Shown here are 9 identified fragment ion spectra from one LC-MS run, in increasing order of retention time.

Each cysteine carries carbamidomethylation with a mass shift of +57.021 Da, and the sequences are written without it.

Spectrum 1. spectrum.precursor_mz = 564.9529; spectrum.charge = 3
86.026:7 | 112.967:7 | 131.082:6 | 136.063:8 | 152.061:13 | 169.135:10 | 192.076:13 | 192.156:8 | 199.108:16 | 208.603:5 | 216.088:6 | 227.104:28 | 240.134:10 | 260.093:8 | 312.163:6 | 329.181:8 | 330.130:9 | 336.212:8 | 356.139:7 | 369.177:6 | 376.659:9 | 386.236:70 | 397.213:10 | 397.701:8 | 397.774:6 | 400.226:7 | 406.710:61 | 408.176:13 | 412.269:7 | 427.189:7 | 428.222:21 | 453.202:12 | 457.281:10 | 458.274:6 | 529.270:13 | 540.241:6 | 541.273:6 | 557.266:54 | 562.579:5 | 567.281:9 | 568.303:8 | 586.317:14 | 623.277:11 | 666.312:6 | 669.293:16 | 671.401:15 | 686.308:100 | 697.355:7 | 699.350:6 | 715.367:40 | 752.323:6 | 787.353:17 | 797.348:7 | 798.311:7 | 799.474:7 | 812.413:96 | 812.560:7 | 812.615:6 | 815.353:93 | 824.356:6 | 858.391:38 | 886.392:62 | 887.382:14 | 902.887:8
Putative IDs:
- HQEEVEAAGAPVAEKK | 85%
- none of these | 15%
Peak labels: 336.212 is y6(2+); 376.659 is b6(2+); 386.236 is y3-H2O; 457.281 is y4-H2O; 623.277 is b5; 671.401 is y6; 752.323 is b6; 799.474 is y8

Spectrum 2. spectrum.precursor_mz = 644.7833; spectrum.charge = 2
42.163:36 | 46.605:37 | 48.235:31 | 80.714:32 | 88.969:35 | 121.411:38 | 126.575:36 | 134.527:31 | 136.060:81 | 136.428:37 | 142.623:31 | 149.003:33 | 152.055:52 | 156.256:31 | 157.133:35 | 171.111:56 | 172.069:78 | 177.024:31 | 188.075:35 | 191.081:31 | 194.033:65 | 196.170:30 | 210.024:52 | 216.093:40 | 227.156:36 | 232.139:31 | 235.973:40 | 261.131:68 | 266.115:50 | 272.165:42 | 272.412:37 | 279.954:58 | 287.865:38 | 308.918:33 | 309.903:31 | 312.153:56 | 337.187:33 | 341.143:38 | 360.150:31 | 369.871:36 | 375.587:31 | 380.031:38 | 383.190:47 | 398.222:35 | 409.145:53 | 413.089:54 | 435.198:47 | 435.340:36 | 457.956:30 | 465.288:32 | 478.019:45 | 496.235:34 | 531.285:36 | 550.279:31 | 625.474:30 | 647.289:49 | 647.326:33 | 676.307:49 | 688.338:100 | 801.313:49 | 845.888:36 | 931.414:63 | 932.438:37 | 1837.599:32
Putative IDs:
- NGGEGGEGPVMER | 90%
Peak labels: 172.069 is b2; 435.198 is y3; 688.338 is y6; 931.414 is y9

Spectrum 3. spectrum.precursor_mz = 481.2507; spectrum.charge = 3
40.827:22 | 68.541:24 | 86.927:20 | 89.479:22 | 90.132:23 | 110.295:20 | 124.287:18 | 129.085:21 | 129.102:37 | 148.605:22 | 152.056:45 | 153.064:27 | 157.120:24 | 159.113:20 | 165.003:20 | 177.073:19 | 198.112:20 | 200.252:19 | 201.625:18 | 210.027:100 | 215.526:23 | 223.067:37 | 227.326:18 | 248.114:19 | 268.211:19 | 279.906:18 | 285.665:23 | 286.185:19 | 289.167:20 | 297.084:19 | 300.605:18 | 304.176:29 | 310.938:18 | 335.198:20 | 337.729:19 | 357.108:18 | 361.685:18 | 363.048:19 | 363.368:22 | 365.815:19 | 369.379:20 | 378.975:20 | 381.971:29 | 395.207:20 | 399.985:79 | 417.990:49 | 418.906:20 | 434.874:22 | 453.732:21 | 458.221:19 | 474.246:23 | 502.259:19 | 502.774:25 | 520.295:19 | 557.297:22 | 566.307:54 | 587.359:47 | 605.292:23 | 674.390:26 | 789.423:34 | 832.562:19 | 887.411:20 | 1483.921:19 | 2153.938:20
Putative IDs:
- FYKVDDSGKVQR | 99%
Peak labels: 201.625 is y3(2+); 395.207 is y7(2+); 502.259 is y9(2+); 557.297 is y10-H2O(2+); 566.307 is y10(2+); 587.359 is y5; 674.390 is y6; 789.423 is y7; 887.411 is y8-NH3

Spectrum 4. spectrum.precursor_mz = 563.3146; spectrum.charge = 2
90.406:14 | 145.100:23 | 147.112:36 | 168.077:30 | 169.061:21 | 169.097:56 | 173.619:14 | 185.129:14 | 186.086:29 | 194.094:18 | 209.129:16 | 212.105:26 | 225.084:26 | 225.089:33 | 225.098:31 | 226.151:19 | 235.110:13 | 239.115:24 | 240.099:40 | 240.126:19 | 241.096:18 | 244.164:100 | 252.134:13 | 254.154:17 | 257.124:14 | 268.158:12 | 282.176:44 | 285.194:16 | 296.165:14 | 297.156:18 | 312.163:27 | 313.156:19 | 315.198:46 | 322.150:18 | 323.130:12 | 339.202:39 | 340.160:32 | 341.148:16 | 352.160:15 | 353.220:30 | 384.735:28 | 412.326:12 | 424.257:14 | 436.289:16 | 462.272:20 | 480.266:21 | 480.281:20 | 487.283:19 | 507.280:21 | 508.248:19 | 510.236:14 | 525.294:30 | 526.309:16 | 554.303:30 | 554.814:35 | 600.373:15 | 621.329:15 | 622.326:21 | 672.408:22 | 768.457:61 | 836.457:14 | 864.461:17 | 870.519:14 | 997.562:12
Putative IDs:
- QGATPALATAPK | 99%
Peak labels: 147.112 is y1; 168.077 is b2-H2O; 169.061 is b2-NH3; 169.097 is int(PA); 185.129 is int(AL); 186.086 is b2; 239.115 is b3-H2O; 240.099 is b3-NH3; 244.164 is y2; 257.124 is b3; 315.198 is y3; 340.160 is b4-H2O; 341.148 is b4-NH3; 384.735 is y8(2+); 487.283 is y5; 508.248 is b6-H2O; 554.303 is precursor-H2O(2+); 600.373 is y6; 621.329 is b7-H2O; 622.326 is b7-NH3; 768.457 is y8; 864.461 is b10-H2O; 997.562 is y11

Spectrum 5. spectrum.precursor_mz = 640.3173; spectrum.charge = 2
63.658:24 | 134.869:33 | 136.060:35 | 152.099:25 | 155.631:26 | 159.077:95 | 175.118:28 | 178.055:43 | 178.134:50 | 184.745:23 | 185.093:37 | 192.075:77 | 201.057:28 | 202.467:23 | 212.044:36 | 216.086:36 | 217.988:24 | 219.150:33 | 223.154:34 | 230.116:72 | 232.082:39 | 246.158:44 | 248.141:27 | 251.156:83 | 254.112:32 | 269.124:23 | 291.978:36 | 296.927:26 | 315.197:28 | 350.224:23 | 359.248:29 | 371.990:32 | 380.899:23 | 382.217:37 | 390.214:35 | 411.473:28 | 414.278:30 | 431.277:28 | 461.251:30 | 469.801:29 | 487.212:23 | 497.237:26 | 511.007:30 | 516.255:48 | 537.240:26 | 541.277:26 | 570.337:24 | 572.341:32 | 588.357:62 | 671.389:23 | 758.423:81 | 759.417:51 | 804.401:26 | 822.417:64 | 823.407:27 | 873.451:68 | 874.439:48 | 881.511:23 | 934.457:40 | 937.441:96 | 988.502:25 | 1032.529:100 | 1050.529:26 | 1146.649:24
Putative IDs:
- SAALDSM(ox)TGALAR | 99%
Peak labels: 159.077 is b2; 175.118 is y1; 230.116 is b3; 246.158 is y2; 570.337 is y6-H2O; 588.357 is y6; 671.389 is y7-CH4SO; 758.423 is y8-CH4SO; 804.401 is y8-H2O; 822.417 is y8; 873.451 is y9-CH4SO; 937.441 is y9; 1032.529 is y10-H2O; 1050.529 is y10

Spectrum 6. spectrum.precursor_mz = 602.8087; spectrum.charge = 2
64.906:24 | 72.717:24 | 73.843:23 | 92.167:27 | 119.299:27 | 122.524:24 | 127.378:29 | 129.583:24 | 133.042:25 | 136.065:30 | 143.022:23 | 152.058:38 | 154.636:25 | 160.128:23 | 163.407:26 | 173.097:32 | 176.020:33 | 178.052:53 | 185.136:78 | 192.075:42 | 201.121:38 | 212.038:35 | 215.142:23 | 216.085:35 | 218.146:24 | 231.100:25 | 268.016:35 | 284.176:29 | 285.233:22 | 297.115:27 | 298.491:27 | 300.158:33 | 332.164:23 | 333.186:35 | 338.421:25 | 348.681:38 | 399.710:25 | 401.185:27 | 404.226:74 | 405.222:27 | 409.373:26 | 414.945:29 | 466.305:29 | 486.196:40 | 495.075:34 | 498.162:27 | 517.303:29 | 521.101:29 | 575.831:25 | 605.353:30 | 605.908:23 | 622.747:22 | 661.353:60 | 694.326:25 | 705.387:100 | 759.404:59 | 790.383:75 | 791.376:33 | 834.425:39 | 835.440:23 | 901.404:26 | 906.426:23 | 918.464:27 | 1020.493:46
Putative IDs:
- LADAETSLASAR | 99%
Peak labels: 300.158 is b3; 333.186 is y3; 404.226 is y4; 517.303 is y5; 705.387 is y7; 834.425 is y8; 1020.493 is y10

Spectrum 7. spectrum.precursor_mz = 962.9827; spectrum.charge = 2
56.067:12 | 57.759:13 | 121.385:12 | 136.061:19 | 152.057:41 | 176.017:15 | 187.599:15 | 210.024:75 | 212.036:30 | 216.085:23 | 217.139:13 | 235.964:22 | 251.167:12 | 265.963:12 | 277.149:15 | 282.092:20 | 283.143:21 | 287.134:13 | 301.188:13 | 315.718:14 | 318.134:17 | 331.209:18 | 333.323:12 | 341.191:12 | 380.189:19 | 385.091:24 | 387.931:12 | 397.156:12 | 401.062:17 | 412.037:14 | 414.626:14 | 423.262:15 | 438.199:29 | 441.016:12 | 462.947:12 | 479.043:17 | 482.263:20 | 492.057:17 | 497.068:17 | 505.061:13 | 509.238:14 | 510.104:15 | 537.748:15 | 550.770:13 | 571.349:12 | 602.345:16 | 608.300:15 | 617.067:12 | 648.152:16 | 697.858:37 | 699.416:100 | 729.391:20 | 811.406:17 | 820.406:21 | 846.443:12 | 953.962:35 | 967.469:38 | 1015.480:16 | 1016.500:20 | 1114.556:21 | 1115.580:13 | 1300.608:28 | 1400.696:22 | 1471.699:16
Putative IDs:
- QSAPAAVGEVGGGDGAAAGAVGR | 90%
Peak labels: 287.134 is b3; 331.209 is y3; 438.199 is b5-NH3; 509.238 is b6-NH3; 608.300 is b7-NH3; 729.391 is y9; 811.406 is b9; 846.443 is y21-H2O(2+); 953.962 is precursor-H2O(2+); 967.469 is b11; 1015.480 is y13; 1114.556 is y14; 1300.608 is y16

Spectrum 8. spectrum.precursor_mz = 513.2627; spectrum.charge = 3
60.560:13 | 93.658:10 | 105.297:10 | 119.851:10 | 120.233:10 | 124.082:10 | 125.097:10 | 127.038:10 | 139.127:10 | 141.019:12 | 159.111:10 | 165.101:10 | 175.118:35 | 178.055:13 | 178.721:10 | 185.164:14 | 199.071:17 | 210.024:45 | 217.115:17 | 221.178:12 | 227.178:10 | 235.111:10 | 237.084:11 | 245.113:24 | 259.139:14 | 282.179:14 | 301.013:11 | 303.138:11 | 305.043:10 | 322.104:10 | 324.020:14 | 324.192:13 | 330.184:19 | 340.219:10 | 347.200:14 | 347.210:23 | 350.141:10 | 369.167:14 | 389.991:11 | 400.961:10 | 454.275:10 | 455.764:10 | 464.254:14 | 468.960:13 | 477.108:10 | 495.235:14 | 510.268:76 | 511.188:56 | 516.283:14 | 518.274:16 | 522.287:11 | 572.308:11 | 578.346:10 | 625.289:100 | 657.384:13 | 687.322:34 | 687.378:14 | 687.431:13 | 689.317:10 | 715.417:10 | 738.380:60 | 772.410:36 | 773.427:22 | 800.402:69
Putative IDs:
- DGRGMLGLIDYATR | 90%
Peak labels: 165.101 is y3-H2O(2+); 175.118 is y1; 259.139 is y2-NH3; 347.200 is y3; 510.268 is y4; 625.289 is y5; 687.322 is b7; 738.380 is y6; 772.410 is a8; 800.402 is b8

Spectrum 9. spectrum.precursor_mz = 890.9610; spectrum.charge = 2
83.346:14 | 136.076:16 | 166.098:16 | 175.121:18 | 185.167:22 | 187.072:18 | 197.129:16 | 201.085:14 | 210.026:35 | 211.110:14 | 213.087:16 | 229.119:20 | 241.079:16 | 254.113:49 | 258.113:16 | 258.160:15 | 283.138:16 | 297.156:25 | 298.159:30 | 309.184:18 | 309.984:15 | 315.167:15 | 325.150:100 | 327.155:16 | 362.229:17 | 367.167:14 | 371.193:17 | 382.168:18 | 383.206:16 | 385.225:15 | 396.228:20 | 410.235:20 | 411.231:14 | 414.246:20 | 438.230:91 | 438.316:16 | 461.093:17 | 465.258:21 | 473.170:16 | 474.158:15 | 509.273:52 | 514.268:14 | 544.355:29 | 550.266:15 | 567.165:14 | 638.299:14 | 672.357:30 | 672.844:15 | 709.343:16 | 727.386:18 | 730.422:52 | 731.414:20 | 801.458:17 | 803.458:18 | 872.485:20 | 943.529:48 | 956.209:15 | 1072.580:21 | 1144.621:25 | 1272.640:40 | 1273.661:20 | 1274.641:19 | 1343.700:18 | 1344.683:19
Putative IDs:
- (pyro)-QAAALAEAEAAAGELQKR | 99%
Peak labels: 175.121 is y1; 187.072 is int(GE); 254.113 is b3; 297.156 is a4; 325.150 is b4; 371.193 is int(ELQ); 414.246 is y3-NH3; 438.230 is b5; 509.273 is b6; 544.355 is y4; 672.357 is y13(2+); 709.343 is b8; 730.422 is y6; 801.458 is y7; 872.485 is y8; 943.529 is y9; 1072.580 is y10; 1272.640 is y12; 1343.700 is y13

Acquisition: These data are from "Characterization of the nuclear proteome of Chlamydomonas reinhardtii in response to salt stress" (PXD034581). The sample was prepared from Chlamydomonas reinhardtii. The proteins were cleaved with trypsin. Instrument for these spectra: maXis.